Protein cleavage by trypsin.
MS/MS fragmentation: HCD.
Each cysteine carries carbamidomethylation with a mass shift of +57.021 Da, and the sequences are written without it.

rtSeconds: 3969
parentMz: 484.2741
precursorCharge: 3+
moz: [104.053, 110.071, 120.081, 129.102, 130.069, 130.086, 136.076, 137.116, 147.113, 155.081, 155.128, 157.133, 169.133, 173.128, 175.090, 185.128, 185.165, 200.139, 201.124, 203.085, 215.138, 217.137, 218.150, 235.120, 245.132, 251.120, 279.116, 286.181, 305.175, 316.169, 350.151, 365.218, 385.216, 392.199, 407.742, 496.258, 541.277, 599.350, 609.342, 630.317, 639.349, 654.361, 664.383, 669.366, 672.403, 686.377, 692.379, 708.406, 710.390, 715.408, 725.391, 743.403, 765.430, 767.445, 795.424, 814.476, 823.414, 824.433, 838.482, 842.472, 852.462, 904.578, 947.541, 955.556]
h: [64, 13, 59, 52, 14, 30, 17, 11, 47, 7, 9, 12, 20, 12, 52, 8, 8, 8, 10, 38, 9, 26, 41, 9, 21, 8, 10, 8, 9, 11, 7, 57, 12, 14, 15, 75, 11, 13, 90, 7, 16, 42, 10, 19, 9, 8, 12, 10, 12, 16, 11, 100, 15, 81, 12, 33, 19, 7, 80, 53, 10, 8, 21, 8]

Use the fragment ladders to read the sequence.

The neutral mass of the precursor (m/z 484.2741, 3+) is 1449.800 Da.

y series (read from the C-terminus; start 19.018, water plus a proton):
y1 147.113: +128.095 = K
y2 218.150: +71.037 = A
y3 365.218: +147.068 = F
y4 496.258: +131.040 = M
y5 609.342: +113.084 = L/I
y6 708.406: +99.064 = V
y7 765.430: +57.024 = G
y8 852.462: +87.032 = S
Taking the last y ion from MH+ leaves 598.35 = an open gap

Start at 1.007 (a proton) and follow the b series from the N-terminus:
b? 385.216: +384.209 = an open gap
b? 599.350: +214.134 = a gap consistent with L/I + T
b? 686.377: +87.027 = S
b? 743.403: +57.026 = G
b? 842.472: +99.069 = V
b? 955.556: +113.084 = L/I

What the steps support is {384.209}{214.134}SGVLMFAK; they leave the rest open. L = Leu or Ile.

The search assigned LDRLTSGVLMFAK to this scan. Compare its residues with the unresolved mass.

LDR weighs 384.212, for the gap of 384.209.
LT weighs 214.132, for the gap of 214.134.
Total: 1449.801 Da calculated, 1449.800 Da from the precursor.

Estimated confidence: 99%
Ions assigned: 104.053 immonium M | 120.081 immonium F | 129.102 y1-18 | 130.086 y1-17 | 147.113 y1 | 200.139 y2-18 | 201.124 a2 | 215.138 internal LT | 217.137 internal LM-28 | 218.150 y2 | 245.132 internal LM | 251.120 internal MF-28 | 279.116 internal MF | 305.175 y5^2 | 350.151 internal MFA | 365.218 y3 | 385.216 b3 | 392.199 internal LMF | 496.258 y4 | 599.350 b5 | 609.342 y5 | 669.366 y12^2 | 686.377 b6 | 708.406 y6 | 715.408 a7 | 725.391 b7-18 | 743.403 b7 | 765.430 y7 | 814.476 a8 | 842.472 b8 | 852.462 y8 | 955.556 b9